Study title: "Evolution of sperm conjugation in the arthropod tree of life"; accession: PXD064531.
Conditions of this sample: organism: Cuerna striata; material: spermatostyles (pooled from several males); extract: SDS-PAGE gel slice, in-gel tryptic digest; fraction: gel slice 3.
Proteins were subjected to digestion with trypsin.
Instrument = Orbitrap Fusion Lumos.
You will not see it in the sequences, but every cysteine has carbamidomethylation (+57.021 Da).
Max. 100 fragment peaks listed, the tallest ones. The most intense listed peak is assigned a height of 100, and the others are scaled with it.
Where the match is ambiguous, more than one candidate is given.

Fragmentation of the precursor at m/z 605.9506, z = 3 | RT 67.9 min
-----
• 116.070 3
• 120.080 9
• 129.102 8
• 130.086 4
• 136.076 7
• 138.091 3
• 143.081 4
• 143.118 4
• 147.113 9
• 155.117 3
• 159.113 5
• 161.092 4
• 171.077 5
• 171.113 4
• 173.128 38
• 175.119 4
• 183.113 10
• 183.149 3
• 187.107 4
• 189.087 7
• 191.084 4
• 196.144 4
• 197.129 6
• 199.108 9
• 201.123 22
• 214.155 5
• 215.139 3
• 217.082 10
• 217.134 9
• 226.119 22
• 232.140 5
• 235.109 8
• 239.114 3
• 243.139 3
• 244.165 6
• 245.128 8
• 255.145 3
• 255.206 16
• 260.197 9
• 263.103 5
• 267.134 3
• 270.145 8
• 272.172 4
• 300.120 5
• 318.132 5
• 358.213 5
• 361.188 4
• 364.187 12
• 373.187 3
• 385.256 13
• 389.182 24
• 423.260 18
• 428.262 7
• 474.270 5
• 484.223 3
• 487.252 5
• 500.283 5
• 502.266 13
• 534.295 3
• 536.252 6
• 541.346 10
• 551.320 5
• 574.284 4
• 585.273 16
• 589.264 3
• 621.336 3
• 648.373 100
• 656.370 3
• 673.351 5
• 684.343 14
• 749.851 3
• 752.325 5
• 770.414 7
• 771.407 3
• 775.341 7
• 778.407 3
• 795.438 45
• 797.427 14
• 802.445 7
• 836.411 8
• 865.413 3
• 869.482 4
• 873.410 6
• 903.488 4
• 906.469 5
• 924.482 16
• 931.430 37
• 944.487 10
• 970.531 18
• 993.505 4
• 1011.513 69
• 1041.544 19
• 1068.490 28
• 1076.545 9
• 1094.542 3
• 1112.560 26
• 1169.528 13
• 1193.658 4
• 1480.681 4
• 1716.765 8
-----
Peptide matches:
  VSMETVTHGVCDDLPR, probability 99%
Molecular formula: C74H122N22O27S2 | Intensity explained: 15% | Observed mass: 1814.830 Da
Peak annotations: 931.430 is y8+ | 1068.490 is y9+ | 585.273 is y10++ | 1169.528 is y10+ | 385.256 is y3+ | 1716.765 is y15+ | 775.341 is y6+ | 500.283 is y4+ | 159.113 is a2+ | 175.119 is y1+ | 187.107 is b2+ | 1480.681 is y13-H2O+ | 272.172 is y2+ | 255.145 is y2-NH3+ | 749.851 is y13++